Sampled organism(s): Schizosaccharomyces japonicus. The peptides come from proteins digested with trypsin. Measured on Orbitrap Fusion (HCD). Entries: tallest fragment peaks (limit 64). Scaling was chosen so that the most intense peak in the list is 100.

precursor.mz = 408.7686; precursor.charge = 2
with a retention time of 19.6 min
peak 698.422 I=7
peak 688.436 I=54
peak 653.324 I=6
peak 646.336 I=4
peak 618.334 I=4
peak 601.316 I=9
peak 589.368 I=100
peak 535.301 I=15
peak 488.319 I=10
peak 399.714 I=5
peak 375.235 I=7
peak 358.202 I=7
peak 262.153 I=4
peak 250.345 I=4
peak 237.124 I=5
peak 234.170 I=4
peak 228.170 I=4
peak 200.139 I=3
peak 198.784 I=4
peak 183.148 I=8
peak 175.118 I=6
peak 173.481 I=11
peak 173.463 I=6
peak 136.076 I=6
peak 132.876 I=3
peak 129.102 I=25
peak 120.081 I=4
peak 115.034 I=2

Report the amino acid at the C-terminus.
Arginine, R.

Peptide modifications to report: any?
Modifications to report: none.

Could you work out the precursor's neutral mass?
The calculation (m/z − 1.00728) × 2 returns 815.523 Da.

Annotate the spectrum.
y1 (175.12) | y2 (262.15) | y3 (375.24) | y4 (488.32) | y5 (589.37) | y6 (688.44) | b2 (228.17)

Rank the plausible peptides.
KVTILSR (0.99)

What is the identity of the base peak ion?
At m/z 589.368: y5, corresponding to the last 5 residues (TILSR), charge 1+.

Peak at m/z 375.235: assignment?
The signal at m/z 375.235 is annotated y3: the last 3 residues (LSR), charge 1+.

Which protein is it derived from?
Homoserine dehydrogenase (hom6, B6K3G8), residues 306 to 312.